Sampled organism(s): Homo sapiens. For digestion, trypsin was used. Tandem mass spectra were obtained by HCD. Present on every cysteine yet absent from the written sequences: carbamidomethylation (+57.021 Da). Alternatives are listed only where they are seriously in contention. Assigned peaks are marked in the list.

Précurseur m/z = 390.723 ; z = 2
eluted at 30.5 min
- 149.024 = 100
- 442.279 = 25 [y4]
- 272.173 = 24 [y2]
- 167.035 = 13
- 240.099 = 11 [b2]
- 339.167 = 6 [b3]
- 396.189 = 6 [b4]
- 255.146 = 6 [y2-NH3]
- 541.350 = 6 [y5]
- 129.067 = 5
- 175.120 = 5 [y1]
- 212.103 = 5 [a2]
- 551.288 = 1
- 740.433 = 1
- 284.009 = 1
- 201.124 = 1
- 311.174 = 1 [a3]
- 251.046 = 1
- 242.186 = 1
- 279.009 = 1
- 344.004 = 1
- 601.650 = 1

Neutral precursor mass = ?
The m/z less the proton mass (1.00728), all multiplied by 2, is 779.431 Da.

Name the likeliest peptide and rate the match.
[-17.0265]-QQVGIPR (0.99)

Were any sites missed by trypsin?
The peptide contains none.

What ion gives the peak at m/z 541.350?
Ion: y5. m/z: 541.350. Corresponds to the last 5 residues (VGIPR), charge 1+.

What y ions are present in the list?
y1, y2, y4 and y5.

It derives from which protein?
Protein boule-like (BOLL, Q8N9W6), residues 112 to 118.